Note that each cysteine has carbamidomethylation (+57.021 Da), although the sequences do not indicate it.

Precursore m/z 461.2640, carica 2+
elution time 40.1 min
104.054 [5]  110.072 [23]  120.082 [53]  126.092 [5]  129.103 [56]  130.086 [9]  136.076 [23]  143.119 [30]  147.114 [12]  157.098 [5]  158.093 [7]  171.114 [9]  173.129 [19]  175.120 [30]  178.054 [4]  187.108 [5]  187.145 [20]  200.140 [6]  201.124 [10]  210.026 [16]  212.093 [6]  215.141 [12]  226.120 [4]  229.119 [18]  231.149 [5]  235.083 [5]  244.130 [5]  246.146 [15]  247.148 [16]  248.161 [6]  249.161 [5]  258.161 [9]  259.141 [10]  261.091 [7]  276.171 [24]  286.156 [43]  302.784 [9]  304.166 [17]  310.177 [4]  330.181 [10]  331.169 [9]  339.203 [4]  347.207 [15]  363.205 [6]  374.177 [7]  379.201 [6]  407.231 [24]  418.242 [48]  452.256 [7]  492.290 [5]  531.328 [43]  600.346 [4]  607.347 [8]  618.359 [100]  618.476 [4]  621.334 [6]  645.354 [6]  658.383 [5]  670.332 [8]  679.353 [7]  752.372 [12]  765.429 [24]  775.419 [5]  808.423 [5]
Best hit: [Formyl]-KFSLAATR
Chance of being right: 75%
Next best: K[Formyl]FSLAATR [15%]
The fragments leave the site open.
Precursor neutral mass: 920.513 Da
Marked peaks under the best match: Imm-F (120.082); a1 (129.103); b1 (157.098); y1-NH3 (158.093); internal SL-CO (173.129); y1 (175.120); internal SL (201.124); b4-NH3(2+) (244.130); y2-H2O (258.161); y2-NH3 (259.141); y2 (276.171); b2-H2O (286.156); b2 (304.166); y3-NH3 (330.181); y3 (347.207); a3 (363.205); b3-NH3 (374.177); y4 (418.242); precursor-H2O(2+) (452.256); y5 (531.328); y6-H2O (600.346); y6 (618.359); y7 (765.429)

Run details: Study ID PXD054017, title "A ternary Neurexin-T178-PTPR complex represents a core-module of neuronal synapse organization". Organisms in this study: Mus musculus and Rattus norvegicus. Protein digestion was performed with trypsin. Peptide fragmentation: HCD.